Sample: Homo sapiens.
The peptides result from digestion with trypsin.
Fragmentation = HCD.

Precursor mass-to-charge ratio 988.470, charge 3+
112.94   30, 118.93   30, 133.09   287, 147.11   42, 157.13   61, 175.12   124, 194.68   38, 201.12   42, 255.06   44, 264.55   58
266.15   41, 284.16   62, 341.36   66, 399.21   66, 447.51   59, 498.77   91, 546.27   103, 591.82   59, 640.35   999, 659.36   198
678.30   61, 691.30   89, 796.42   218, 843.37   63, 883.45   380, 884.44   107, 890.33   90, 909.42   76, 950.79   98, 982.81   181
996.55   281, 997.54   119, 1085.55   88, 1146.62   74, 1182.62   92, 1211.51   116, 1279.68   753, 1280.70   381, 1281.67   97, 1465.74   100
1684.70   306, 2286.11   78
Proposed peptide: IAQN(deam)DHDLGDMSTVADPSVISHLFSHR - possible / IAQ(deam)NDHDLGDMSTVADPSVISHLFSHR - unlikely / IAQNDHDLGDMSTVADPSVISHLFSHR selected as M+1 - unlikely
Protein: Acetyl-coenzyme A synthetase, cytoplasmic (ACSS2, Q9NR19)
Neutral mass: 2962.388 Da
Ions assigned under the best match:
ion	m/z
y11++	640.35
y11	1279.68
y7	883.45
b16	1684.70
y8	996.55
y6	796.42
y5	659.36
precursor-NH3+++	982.81
y1	175.12
b11	1211.51
y4	546.27
y13	1465.74
y10	1182.62
y8++	498.77
b13-H2O++	691.30
y3	399.21
PSV internal	284.16
a2	157.13
y10++	591.82
TV internal	201.12
PSV-H2O internal	266.15